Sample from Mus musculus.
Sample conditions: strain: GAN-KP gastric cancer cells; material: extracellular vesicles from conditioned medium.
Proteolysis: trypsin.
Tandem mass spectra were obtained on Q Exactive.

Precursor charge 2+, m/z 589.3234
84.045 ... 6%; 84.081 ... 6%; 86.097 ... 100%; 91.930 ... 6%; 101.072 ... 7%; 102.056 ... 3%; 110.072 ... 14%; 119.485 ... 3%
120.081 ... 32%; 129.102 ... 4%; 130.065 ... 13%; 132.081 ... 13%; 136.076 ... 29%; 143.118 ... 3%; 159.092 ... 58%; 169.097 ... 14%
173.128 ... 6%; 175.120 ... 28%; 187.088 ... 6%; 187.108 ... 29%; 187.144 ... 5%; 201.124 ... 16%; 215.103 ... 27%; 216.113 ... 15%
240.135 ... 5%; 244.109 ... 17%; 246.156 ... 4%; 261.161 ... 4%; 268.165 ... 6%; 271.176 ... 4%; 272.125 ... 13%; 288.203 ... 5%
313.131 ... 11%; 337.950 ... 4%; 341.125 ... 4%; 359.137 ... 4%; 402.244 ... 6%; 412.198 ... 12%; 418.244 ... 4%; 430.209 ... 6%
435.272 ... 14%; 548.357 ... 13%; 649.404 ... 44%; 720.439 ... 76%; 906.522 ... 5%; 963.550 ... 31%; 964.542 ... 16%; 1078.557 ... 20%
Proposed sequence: VDGWATLFLR
Match confidence: 0.99
Next best: none close
Molecular formula: C56H84N14O14
Intensity explained: 70%
Observed mass: 1176.632 Da
Peak labels:
- imm(L/I), 86.10
- imm(F), 120.08
- imm(W), 159.09
- y1, 175.12
- a2, 187.11
- b2, 215.10
- int(GW-28), 216.11
- int(GW), 244.11
- int(LF), 261.16
- y2-17, 271.18
- b3, 272.13
- y2, 288.20
- int(DGW), 359.14
- y3-17, 418.24
- y3, 435.27
- y4, 548.36
- y5, 649.40
- y6, 720.44
- y7, 906.52
- y8, 963.55
- y9, 1078.56